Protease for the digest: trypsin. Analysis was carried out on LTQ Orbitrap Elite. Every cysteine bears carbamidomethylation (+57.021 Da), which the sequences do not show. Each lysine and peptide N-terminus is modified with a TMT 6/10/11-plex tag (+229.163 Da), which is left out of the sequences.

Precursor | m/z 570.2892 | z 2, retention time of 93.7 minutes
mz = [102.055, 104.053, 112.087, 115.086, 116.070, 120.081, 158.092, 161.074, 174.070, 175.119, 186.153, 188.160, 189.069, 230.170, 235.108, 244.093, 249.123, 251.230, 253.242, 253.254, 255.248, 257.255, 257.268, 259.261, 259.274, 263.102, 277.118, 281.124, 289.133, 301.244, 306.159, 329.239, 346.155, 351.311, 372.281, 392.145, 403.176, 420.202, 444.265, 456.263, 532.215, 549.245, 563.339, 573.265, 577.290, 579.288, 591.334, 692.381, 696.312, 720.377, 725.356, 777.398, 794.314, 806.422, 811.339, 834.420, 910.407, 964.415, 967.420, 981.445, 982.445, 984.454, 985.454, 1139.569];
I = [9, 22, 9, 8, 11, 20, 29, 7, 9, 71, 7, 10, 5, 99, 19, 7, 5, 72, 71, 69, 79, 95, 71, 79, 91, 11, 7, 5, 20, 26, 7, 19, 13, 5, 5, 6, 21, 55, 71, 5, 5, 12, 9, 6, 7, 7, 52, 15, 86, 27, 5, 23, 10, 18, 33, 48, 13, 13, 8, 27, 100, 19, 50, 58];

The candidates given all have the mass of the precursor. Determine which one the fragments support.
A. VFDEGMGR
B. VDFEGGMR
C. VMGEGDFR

B, i.e. VDFEGGMR.

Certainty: high
Identified fragments:
ion	m/z
E immonium	102.055
M immonium	104.053
R-17 immonium	112.087
F immonium	120.081
y1-17	158.092
y1	175.119
cleaved tag	230.170
internal EGG	244.093
y2-17	289.133
a1	301.244
y2	306.159
b1	329.239
y3-17	346.155
internal DFE	392.145
y4-17	403.176
y4	420.202
b2	444.265
y5-17	532.215
y5	549.245
a3	563.339
b3	591.334
a4	692.381
y6	696.312
b4	720.377
b5	777.398
y7-17	794.314
a6	806.422
y7	811.339
b6	834.420
precursor	1139.569